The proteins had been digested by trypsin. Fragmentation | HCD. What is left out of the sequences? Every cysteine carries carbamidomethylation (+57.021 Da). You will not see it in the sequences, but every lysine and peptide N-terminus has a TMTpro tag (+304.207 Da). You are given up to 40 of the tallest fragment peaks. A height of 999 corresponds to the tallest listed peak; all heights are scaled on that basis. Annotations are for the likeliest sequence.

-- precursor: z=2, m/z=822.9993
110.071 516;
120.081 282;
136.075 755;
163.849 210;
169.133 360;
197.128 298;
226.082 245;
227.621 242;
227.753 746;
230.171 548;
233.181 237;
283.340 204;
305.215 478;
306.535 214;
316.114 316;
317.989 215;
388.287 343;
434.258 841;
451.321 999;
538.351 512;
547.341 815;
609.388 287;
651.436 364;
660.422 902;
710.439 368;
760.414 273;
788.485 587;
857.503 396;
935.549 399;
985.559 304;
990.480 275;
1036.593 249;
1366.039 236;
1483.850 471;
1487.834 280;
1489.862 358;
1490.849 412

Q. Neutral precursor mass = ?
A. 1643.984 Da, which is the difference m/z − 1.00728 multiplied by 2.

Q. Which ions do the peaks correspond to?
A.
- 451.321: y1 +K
- 538.351: y2 +S
- 609.388: y3 +A
- 710.439: y4 +T
- 857.503: y5 +F
- 985.559: y6 +Q
- 434.258: b1 +E
- 547.341: b2 +L
- 660.422: b3 +L
- 788.485: b4 +Q
- 935.549: b5 +F
- 1036.593: b6 +T
- 120.081: immonium F
- 305.215: cleaved tag

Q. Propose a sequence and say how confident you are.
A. ELLQFTASK (very high, 99%)

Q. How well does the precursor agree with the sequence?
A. Theory gives m/z 822.9945; the error is then +5.9 ppm.

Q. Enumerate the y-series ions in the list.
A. y1, y2, y3, y4, y5 and y6.